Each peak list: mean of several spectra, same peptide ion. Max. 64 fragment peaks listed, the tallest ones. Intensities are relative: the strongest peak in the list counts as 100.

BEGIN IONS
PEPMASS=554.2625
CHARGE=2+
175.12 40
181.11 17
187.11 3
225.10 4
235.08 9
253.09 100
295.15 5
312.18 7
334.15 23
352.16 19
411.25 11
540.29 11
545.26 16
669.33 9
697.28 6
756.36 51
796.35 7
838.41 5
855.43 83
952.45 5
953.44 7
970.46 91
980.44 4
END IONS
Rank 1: HDVSEEVHR
Confidence in the match: 99%
Mods: none | Formula: C45H70N16O17 | Bonds covered: 8 of 8 | Protein: RNA polymerase sigma factor RpoD (rpoD, P00579) | Species: Escherichia coli
Peak identities:
175.12: y1
187.11: int VS
225.10: a2
235.08: b2-H2O
253.09: b2
295.15: y2-NH3
312.18: y2
334.15: b3-H2O
352.16: b3
411.25: y3
540.29: y4
545.26: parent-H2O²⁺
669.33: y5
697.28: b6
756.36: y6
796.35: b7
838.41: y7-NH3
855.43: y7
952.45: y8-H2O
953.44: y8-NH3
970.46: y8

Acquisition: The sample was sourced from Escherichia coli. The method of fragmentation was HCD.